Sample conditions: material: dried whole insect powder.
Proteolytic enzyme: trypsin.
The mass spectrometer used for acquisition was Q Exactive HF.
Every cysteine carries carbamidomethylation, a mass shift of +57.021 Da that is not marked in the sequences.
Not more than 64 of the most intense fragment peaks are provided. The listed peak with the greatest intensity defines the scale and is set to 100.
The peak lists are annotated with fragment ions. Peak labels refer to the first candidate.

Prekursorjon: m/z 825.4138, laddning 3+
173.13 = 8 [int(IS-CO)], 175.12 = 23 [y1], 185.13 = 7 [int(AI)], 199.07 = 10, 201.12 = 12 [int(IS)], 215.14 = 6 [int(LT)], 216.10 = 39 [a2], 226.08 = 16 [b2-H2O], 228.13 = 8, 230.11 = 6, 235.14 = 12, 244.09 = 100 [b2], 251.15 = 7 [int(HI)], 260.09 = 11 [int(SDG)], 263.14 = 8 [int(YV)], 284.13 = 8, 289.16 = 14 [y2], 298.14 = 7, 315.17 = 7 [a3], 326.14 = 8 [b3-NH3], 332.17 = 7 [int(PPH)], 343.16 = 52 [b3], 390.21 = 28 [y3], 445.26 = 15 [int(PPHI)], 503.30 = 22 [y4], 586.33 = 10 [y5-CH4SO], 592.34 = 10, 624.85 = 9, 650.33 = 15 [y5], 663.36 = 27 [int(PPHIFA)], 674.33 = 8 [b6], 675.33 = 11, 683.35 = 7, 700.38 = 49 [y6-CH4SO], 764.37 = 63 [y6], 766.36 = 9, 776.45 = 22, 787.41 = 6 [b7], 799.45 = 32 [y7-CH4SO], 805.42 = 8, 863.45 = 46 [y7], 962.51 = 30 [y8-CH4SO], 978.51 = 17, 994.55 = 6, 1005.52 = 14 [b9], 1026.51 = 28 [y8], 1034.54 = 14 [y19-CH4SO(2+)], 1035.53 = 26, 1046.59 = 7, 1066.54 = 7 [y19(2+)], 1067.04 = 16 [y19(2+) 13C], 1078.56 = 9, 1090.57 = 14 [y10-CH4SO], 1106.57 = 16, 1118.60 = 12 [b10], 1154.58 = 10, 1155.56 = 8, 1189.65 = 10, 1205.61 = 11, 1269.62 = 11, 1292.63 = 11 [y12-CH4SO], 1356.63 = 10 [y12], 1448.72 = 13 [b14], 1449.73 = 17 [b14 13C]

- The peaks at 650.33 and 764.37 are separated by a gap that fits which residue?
  Peak-to-peak difference 114.04; matches asparagine (N), residue mass 114.04.

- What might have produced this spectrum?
  NEVPPHIFAISDGAYVNM(+15.99)LTNR 99%